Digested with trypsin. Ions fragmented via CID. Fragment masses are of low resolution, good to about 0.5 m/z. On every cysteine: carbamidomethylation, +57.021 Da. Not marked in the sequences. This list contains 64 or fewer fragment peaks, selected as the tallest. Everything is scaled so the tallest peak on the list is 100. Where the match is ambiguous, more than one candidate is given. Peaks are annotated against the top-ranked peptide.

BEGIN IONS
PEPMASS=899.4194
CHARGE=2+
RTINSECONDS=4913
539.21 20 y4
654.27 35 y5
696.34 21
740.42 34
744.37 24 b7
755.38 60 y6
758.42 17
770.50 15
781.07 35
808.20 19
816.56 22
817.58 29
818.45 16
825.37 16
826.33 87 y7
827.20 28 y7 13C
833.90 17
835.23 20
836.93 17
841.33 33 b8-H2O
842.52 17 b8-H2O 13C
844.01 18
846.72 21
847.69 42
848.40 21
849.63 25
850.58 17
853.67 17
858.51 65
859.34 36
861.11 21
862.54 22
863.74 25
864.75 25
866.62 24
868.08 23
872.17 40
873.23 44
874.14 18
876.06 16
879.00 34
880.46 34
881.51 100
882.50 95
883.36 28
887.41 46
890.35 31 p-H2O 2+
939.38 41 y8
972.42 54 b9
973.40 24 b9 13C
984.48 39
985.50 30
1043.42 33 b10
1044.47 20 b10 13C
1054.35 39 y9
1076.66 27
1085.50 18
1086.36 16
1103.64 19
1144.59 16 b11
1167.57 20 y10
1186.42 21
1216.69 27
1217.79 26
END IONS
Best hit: GMLEEALDIATDSNYR [0.90]
Precursor mass error: -0.5 ppm
Explained intensity: 30%
Backbone bonds with an ion: 7 of 15